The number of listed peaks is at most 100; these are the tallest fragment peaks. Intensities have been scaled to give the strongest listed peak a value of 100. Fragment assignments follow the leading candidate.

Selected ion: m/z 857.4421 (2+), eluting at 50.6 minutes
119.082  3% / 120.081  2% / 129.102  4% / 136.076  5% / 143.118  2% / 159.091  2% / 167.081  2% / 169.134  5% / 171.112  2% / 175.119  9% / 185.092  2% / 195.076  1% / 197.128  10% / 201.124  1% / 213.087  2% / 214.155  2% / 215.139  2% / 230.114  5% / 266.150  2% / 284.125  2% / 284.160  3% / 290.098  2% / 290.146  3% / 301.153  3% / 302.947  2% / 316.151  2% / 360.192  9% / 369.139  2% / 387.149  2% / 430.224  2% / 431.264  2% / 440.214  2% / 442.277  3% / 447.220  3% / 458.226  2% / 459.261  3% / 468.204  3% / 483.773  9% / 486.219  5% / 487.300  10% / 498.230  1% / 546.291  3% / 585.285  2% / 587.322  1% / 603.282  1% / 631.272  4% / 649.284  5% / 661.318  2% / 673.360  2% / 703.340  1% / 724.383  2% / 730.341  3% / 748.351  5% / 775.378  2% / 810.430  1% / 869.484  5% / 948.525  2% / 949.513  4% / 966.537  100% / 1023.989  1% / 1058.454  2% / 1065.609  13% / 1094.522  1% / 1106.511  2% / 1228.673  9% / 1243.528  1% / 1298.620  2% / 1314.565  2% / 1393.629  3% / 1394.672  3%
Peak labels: 136.08 -> immonium Y, 143.12 -> internal VA-CO, 167.08 -> internal SP-H2O, 169.13 -> internal PV-CO, 171.11 -> internal VA, 175.12 -> y1, 185.09 -> internal SP, 197.13 -> internal PV, 266.15 -> internal SPV-H2O, 284.16 -> internal SPV, 290.10 -> b3, 360.19 -> internal PVY, 369.14 -> b4-H2O, 387.15 -> b4, 458.23 -> a5, 459.26 -> internal PVYV, 468.20 -> b5-H2O, 483.77 -> y10^2+, 486.22 -> b5, 487.30 -> y5, 631.27 -> b6-H2O, 649.28 -> b6, 673.36 -> y7, 730.34 -> b7-H2O, 748.35 -> b7, 869.48 -> y9, 948.53 -> y10-H2O, 949.51 -> y10-NH3, 966.54 -> y10, 1065.61 -> y11, 1228.67 -> y12, 1298.62 -> b13
Call: SDSPVYVPPVADAGLAR [0.99]
Calculated mass: 1712.8733 Da; Precursor error: -2.2 ppm; Explained intensity: 76%; Backbone bonds with an ion: 10 of 16; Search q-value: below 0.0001; Taxon: Frankia alni; Measured neutral mass: 1712.870 Da; Order not fixed by the main ion series: S1-S3, P9-V10, A11-D12, G14-A16

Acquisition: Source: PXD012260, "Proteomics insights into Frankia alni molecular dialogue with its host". This sample is of Frankia alni ACN14a origin. Enzymatic digestion was performed using trypsin. Data were collected on Q Exactive.